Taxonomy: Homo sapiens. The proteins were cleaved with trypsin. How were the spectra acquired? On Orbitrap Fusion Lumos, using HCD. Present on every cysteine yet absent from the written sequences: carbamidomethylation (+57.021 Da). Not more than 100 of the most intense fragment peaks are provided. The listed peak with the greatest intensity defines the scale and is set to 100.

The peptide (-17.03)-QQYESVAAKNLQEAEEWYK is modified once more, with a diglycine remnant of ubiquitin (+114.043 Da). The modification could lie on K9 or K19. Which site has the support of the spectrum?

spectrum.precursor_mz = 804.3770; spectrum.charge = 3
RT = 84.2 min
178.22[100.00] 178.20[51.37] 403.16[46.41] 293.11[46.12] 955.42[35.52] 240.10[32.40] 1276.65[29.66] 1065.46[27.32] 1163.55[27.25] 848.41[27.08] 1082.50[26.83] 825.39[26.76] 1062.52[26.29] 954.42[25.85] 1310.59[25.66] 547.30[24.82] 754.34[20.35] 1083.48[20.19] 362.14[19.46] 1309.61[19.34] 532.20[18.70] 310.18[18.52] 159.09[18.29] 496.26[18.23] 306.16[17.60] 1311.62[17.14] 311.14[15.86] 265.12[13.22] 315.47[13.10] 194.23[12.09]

The site turns out to be K9: (-17.03)-QQYESVAAK(+114.04)NLQEAEEWYK. Fits K9, not K19: y6 at 825.39, y7 at 954.42 and y8 at 1082.50.

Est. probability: 99%
Explained peaks:
y2: 310.18
y3: 496.26
y5: 754.34
y6: 825.39
y7: 954.42
y8: 1082.50
y10: 1309.61
b2: 240.10
b3: 403.16
b4: 532.20
y8-NH3: 1065.46
b11-H2O: 1311.62
Imm-W: 159.09